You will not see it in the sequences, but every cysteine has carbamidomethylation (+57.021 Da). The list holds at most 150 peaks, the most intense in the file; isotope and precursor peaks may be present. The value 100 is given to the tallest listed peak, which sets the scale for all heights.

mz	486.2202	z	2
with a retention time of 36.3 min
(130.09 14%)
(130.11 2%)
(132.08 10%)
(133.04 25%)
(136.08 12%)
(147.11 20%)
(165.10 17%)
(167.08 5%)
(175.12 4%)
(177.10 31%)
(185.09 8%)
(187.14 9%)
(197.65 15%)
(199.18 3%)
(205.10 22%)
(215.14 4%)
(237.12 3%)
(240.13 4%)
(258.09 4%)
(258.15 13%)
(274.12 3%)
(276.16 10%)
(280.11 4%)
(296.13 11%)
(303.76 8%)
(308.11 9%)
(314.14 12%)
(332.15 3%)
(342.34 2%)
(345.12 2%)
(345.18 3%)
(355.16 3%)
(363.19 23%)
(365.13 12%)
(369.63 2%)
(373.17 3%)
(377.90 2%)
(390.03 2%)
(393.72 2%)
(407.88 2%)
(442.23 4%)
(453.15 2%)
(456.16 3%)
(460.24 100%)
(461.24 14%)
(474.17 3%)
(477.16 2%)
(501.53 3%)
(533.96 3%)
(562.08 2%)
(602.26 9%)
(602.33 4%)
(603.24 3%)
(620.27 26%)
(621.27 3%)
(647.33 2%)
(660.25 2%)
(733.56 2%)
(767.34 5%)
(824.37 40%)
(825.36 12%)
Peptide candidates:
  FGFCPSEK, 0.99
Modifications: only the fixed ones | Calculated monoisotopic mass: 970.4219 Da | Error: +4.1 ppm | Share of listed intensity explained: 76% | Bonds covered: 7 of 7 | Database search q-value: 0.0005 | Neutral mass: 970.426 Da | Order not fixed by the main ion series: none
Ions assigned: [(130.09, "y1-NH3"), (133.04, "imm. C(cam)"), (147.11, "y1"), (167.08, "int. PS-H2O"), (177.10, "a2"), (185.09, "int. PS"), (205.10, "b2"), (258.09, "int. CP"), (258.15, "y2-H2O"), (276.16, "y2"), (280.11, "int. FC-CO"), (296.13, "int. PSE-H2O"), (308.11, "int. FC"), (314.14, "int. PSE"), (345.12, "int. CPS"), (345.18, "y3-H2O"), (363.19, "y3"), (365.13, "int. GFC"), (442.23, "y4-H2O"), (460.24, "y4"), (461.24, "y4 iso1"), (474.17, "int. CPSE"), (602.26, "y5-H2O"), (603.24, "y5-NH3"), (620.27, "y5"), (621.27, "y5 iso1"), (767.34, "y6"), (824.37, "y7"), (825.36, "y7 iso1")]

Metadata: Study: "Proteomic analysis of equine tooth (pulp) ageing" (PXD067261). Sample source (organism): Equus caballus. Conditions of this sample: material: dental pulp of cheek tooth; extract: guanidine hydrochloride extract. The enzyme used for digestion was trypsin. Acquisition was done on Q Exactive HF.